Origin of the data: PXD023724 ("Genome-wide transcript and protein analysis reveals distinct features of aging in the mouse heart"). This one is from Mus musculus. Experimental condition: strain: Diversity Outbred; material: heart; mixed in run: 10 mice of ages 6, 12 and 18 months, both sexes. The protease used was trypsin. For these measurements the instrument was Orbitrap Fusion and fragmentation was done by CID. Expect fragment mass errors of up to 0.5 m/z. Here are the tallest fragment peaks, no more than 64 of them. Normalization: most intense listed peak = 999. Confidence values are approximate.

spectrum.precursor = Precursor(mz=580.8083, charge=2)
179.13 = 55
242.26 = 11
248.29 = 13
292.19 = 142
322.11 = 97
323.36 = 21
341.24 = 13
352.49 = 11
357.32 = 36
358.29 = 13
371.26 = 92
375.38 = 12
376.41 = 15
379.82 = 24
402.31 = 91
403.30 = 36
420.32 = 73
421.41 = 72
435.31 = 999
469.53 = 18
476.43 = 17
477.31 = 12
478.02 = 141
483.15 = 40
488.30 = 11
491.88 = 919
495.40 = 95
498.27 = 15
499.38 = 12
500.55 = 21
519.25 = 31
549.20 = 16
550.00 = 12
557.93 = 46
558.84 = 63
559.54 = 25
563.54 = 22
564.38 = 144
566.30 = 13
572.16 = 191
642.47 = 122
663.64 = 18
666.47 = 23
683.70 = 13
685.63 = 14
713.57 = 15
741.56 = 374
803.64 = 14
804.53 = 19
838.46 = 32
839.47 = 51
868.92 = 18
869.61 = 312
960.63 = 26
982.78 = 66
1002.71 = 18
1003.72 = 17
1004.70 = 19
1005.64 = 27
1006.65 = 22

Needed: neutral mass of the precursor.
That works out to 1159.602 Da: (m/z − 1.00728) × 2.

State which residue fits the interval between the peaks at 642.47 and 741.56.
Delta = 99.09; match: valine (V) (residue mass 99.07).

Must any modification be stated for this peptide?
Reportable modification: yes; a TMT 6/10/11-plex tag on the N-terminus and carbamidomethylation on C8.

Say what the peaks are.
| m/z | ion |
|---|---|
| 179.13 | y1 +C[+57.0215] |
| 292.19 | y2 +L |
| 420.32 | y3 +Q |
| 519.25 | y4 +V |
| 666.47 | y5 +F |
| 495.40 | b3 +[+229.1629]-GAH |
| 642.47 | b4 +F |
| 322.11 | b4(2+) |
| 741.56 | b5 +V |
| 371.26 | b5(2+) |
| 869.61 | b6 +Q |
| 435.31 | b6(2+) |
| 982.78 | b7 +L |
| 491.88 | b7(2+) |
| 402.31 | y3-18 or y6(2+) |
| 572.16 | prec-18(2+) |

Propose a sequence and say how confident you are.
[+229.1629]-GAHFVQLC[+57.0215], probability 99%

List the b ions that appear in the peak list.
b3, b4, b5, b6 and b7.

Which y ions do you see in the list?
y1, y2, y3, y4 and y5.

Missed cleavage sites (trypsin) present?
No missed sites.

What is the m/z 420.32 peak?
mz=420.32; ion=y3; description=the last 3 residues (QLC), charge 1+